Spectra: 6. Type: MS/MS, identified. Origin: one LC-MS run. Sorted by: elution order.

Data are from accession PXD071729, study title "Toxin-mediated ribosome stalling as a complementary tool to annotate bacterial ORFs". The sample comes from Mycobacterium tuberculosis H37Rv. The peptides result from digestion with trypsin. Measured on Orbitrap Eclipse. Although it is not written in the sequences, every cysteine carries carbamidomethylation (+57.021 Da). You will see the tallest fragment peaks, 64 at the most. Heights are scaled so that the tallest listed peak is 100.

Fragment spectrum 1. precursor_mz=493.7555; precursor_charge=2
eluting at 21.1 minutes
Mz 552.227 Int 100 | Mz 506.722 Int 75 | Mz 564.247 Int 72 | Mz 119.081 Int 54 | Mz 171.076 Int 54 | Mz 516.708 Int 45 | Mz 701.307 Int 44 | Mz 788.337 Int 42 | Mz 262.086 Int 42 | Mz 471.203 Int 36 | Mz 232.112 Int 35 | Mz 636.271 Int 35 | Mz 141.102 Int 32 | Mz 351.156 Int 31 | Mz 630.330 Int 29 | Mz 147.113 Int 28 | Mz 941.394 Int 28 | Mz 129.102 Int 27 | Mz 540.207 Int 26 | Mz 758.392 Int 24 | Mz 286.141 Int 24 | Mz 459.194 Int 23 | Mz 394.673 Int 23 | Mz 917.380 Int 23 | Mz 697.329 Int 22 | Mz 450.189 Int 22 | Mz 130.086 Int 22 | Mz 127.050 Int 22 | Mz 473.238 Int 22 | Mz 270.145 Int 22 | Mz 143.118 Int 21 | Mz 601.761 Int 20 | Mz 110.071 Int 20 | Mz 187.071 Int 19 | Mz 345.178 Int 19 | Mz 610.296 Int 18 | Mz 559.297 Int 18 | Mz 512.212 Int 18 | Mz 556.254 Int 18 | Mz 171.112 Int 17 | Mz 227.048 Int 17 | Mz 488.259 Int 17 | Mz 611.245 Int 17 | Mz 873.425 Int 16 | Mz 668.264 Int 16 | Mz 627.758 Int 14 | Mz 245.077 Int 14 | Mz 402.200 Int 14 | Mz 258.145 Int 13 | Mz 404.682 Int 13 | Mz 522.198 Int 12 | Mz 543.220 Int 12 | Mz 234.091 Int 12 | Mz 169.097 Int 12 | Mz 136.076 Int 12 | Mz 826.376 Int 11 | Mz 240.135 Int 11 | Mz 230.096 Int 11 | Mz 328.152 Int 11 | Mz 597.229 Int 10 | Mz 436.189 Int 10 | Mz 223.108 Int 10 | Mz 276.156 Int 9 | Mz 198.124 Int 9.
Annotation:
* 488.26 = y4
* 559.30 = y5 +A
* 630.33 = y6 +A
* 758.39 = y8 +GA
* 873.43 = y9 +D
* 286.14 = b3 +LDG
* 258.15 = a3
Peptide matches:
  LDGAAAGQQR, 90%
Molecular formula: C39H67N15O15 | Precursor error: +2.4 ppm | Explained intensity: 9% | Organism: Mycobacterium tuberculosis

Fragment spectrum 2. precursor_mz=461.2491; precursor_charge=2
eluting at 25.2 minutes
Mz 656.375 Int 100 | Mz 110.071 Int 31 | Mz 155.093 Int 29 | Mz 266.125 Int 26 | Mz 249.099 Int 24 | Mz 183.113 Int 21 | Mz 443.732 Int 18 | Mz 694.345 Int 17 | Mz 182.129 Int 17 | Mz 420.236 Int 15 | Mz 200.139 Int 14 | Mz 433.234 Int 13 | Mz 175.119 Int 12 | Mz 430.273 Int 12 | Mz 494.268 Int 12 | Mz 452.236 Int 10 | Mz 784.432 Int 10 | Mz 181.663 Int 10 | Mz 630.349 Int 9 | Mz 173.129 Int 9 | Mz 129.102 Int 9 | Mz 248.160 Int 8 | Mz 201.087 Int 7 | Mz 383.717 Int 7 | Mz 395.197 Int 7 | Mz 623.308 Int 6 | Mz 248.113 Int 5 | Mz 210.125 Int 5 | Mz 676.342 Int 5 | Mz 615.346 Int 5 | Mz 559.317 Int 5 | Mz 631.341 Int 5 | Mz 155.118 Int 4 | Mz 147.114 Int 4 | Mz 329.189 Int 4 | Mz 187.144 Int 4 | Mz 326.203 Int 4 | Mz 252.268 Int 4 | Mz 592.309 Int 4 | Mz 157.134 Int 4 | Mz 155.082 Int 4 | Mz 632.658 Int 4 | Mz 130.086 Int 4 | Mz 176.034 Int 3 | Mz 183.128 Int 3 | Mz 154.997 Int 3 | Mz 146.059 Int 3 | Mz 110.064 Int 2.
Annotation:
* 175.12 = y1 +R
* 559.32 = y5
* 656.38 = y6 +P
* 784.43 = y7 +Q
* 266.13 = b2 +HQ
* 676.34 = b6
* 383.72 = y7-18^2
* 248.11 = b2-18
* 249.10 = b2-17
* 110.07 = immonium H
Peptide matches:
  HQPELAAR, 99%
Molecular formula: C39H64N14O12 | Precursor error: +0.9 ppm | Explained intensity: 42% | Organism: Mycobacterium tuberculosis
Probably co-isolated: QVAEVM[Oxidation]TK, charge 2, m/z 461.24; its peaks: y1 147.11, y2 248.16, y3 395.20, y4 494.27, y5 623.31, y6 694.35

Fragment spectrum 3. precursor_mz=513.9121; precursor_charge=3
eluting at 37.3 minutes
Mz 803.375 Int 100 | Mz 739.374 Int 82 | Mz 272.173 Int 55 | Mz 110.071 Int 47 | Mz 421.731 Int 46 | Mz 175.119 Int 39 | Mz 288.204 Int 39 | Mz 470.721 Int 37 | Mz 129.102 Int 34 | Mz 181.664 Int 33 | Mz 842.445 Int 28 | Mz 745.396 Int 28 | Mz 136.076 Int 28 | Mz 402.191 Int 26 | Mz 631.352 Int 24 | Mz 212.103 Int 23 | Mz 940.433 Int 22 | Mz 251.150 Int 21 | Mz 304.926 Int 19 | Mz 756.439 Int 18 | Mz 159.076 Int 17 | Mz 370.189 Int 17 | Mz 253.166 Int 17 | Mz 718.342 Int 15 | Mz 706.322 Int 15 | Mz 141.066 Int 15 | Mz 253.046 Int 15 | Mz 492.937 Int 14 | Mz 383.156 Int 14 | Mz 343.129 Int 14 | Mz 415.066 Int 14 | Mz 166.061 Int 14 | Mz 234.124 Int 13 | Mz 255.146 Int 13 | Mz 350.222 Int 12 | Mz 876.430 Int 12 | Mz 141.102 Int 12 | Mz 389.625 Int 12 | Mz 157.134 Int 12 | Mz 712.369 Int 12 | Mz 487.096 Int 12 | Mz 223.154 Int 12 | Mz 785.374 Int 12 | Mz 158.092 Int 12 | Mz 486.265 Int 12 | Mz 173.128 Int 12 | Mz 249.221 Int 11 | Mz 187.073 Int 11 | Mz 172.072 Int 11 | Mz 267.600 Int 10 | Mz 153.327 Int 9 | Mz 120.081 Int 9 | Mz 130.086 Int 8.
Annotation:
* 175.12 = y1 +R
* 272.17 = y2 +P
* 706.32 = y6
* 803.38 = y7 +P
* 402.19 = y7^2
* 940.43 = y8 +H
* 470.72 = y8^2
* 172.07 = b2 +NG
* 158.09 = y1-17
* 255.15 = y2-17
* 370.19 = y7-64^2
* 876.43 = y8-64
* 350.22 = internal-VIH
* 110.07 = immonium H
Peptide matches:
  NGDTVIHPASM[Oxidation]EPR, 90%
Molecular formula: C63H102N20O23S | Precursor error: -0.2 ppm | Explained intensity: 36% | Organism: Mycobacterium tuberculosis
Probably co-isolated: IAPNTGNAIR, charge 2, m/z 513.79; its peaks: y2 288.20, y6 631.35, b8 739.37, y7 745.40, y8 842.45

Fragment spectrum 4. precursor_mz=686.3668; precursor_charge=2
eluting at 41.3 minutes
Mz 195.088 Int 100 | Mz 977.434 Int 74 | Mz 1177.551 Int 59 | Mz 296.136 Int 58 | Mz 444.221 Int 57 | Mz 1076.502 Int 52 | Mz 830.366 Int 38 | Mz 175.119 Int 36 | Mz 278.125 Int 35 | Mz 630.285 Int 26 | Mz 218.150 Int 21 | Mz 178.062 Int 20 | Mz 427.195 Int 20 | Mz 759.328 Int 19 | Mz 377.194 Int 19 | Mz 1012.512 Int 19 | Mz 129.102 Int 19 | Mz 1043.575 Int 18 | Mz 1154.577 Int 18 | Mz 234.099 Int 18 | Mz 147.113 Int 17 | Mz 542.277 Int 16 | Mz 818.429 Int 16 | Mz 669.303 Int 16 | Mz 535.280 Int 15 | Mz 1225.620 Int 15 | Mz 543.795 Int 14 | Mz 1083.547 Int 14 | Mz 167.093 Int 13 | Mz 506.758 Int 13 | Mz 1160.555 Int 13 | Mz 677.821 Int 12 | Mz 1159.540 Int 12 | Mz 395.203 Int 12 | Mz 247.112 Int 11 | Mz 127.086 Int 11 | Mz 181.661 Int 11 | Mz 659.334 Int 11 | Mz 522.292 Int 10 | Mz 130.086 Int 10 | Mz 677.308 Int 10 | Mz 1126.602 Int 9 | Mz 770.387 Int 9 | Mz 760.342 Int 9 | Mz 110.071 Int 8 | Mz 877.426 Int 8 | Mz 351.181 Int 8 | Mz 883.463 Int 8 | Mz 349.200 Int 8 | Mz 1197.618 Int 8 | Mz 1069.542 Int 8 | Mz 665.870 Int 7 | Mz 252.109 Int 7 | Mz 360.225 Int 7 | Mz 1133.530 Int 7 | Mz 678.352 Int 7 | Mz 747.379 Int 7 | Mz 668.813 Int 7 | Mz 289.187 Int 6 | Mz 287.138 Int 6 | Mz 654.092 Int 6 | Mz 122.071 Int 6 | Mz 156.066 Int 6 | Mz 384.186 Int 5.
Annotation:
* 147.11 = y1 +K
* 218.15 = y2 +A
* 289.19 = y3 +A
* 360.23 = y4 +A
* 770.39 = b7
* 883.46 = b8 +L
* 1012.51 = b9 +E
* 506.76 = b9^2
* 1083.55 = b10 +A
* 542.28 = b10^2
* 1154.58 = b11 +A
* 1225.62 = b12 +A
* 129.10 = y1-18
* 130.09 = y1-17
* 1197.62 = a12
Peptide matches:
  LGQDREALEAAAK, 90%
Molecular formula: C57H98N18O21 | Precursor error: +2.7 ppm | Explained intensity: 17% | Organism: Mycobacterium tuberculosis
Probably co-isolated: GHTVFAEGEPGDR, charge 2, m/z 686.32; its peaks: y1 175.12, b2 195.09, b3 296.14, b4 395.20, y4 444.22, y6 630.29, y7 759.33, y8 830.37, y9 977.43, y10 1076.50, y11 1177.55

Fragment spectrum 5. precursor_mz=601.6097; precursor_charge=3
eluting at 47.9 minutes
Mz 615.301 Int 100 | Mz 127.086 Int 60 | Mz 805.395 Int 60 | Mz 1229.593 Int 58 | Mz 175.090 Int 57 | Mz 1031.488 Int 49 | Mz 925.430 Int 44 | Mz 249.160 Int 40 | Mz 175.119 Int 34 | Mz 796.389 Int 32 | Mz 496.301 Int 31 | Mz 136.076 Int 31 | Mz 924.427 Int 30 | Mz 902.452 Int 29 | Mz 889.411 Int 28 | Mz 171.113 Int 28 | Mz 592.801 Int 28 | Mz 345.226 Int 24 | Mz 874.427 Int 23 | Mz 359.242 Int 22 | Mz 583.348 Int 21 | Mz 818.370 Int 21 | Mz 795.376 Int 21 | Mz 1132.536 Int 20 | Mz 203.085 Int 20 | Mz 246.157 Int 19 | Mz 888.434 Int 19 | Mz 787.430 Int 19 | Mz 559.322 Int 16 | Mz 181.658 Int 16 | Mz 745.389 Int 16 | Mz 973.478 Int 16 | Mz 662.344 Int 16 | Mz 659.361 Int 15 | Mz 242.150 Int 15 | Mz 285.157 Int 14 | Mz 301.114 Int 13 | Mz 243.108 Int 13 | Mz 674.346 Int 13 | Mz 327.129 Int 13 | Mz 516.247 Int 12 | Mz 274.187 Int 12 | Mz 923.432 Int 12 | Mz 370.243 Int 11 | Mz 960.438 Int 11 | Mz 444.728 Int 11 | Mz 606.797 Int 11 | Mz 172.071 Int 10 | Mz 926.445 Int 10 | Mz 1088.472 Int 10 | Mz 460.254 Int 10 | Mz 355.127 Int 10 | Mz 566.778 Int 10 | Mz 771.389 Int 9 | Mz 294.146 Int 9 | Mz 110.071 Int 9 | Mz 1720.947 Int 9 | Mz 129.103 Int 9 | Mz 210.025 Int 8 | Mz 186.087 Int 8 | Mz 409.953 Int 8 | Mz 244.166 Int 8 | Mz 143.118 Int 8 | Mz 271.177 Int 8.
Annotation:
* 175.12 = y1 +R
* 246.16 = y2 +A
* 359.24 = y3 +I
* 496.30 = y4 +H
* 659.36 = y5 +Y
* 787.43 = y6 +Q
* 902.45 = y7 +D
* 1031.49 = y8 +E
* 516.25 = y8^2
* 1132.54 = y9 +T
* 566.78 = y9^2
* 1229.59 = y10 +P
* 615.30 = y10^2
* 203.09 = b2 +AM
* 175.09 = a2
* 243.11 = internal-ANG
* 301.11 = internal-NGE
* 110.07 = immonium H
* 136.08 = immonium Y
Peptide matches:
  AMANGEPTEDQYHIAR, 99%
Molecular formula: C75H115N23O27S | Precursor error: +1.1 ppm | Explained intensity: 41% | Organism: Mycobacterium tuberculosis

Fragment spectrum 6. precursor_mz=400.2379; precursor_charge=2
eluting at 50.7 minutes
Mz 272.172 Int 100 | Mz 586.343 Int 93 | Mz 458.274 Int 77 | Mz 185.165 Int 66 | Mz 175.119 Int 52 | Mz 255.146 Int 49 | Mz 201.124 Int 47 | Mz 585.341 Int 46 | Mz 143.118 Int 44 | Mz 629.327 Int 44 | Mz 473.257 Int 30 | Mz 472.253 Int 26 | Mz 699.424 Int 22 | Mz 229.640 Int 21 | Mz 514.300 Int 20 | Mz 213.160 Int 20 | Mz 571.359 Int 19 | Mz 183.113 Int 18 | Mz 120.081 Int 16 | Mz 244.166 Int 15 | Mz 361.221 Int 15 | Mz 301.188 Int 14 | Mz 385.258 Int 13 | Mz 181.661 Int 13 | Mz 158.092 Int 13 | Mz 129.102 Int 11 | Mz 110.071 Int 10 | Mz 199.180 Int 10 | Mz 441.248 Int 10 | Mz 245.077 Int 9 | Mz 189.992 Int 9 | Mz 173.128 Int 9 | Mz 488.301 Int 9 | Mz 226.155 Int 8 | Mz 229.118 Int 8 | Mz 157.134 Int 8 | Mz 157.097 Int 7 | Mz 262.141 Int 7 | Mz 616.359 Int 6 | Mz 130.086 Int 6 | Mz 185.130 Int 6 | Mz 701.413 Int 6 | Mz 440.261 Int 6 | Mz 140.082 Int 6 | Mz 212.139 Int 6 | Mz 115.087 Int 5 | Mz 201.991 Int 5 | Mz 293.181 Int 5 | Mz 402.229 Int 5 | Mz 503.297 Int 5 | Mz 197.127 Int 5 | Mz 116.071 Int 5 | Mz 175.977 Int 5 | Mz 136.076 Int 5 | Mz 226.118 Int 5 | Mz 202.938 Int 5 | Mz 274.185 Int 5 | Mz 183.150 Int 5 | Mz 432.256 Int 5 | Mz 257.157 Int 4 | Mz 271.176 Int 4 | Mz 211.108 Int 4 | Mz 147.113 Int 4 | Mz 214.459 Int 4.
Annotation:
* 175.12 = y1 +R
* 274.19 = y2 +V
* 361.22 = y3 +S
* 458.27 = y4 +P
* 229.64 = y4^2
* 571.36 = y5 +L
* 229.12 = b2 +EV
* 158.09 = y1-17
* 440.26 = y4-18
* 441.25 = y4-17
* 211.11 = b2-18
* 201.12 = a2
Peptide matches:
  EVLPSVR, 99%
Molecular formula: C35H62N10O11 | Precursor error: +1.6 ppm | Explained intensity: 24% | Organism: Mycobacterium tuberculosis